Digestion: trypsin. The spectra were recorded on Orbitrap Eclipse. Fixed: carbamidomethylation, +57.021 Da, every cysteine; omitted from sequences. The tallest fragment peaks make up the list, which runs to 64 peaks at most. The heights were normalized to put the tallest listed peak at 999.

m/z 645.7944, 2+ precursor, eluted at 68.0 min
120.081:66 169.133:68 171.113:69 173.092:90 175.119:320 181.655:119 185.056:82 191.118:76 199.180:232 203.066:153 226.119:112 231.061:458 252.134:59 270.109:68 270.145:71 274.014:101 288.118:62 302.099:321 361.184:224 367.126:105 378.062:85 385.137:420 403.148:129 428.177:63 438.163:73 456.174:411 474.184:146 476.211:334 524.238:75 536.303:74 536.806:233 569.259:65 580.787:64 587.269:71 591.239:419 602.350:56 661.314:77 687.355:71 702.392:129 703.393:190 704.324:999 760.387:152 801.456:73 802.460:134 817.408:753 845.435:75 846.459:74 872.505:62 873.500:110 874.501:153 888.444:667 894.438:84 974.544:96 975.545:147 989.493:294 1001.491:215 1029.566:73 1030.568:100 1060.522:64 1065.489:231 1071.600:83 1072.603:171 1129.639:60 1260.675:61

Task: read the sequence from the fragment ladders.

For the precursor at m/z 645.7944 in charge state 2+, the neutral mass is 1289.574 Da.

y ladder (C-terminus first), start = water + proton (19.018):
y1 175.119: +156.101 = R
y(n) 361.184: +186.065 = perhaps W, or A + D, or E + G (order unknown)
y(n) 476.211: +115.027 = D
y(n) 591.239: +115.028 = D
y(n) 704.324: +113.085 = L/I
y(n) 817.408: +113.084 = L/I
y(n) 888.444: +71.036 = A
y(n) 989.493: +101.049 = T
y(n) 1060.522: +71.029 = A
From the last y ion to the intact peptide (MH+): 230.06 = tentatively D + D

b series from the N-terminal end, starting value H+ (1.007):
b2 231.061: +230.054 = tentatively D + D
b3 302.099: +71.038 = A
b4 403.148: +101.049 = T
b5 474.184: +71.036 = A
b6 587.269: +113.085 = L/I

So far the sequence reads <gap 230.054>ATALLDD<gap 186.065>R, with masses in place of the unread parts. Read L as L or I.

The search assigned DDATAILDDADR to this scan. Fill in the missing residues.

DD weighs 230.054, for the gap of 230.054.
AD weighs 186.064, for the gap of 186.065.
Calculated mass 1289.574 Da; observed 1289.574 Da.

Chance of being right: 0.99
Fragment assignments: 173.092 -> internal AT; 175.119 -> y1; 203.066 -> a2; 231.061 -> b2; 270.109 -> internal DAT-H2O; 288.118 -> internal DAT; 302.099 -> b3; 361.184 -> y3; 385.137 -> b4-H2O; 403.148 -> b4; 456.174 -> b5-H2O; 474.184 -> b5; 476.211 -> y4; 569.259 -> b6-H2O; 587.269 -> b6; 591.239 -> y5; 704.324 -> y6; 817.408 -> y7; 888.444 -> y8; 989.493 -> y9; 1060.522 -> y10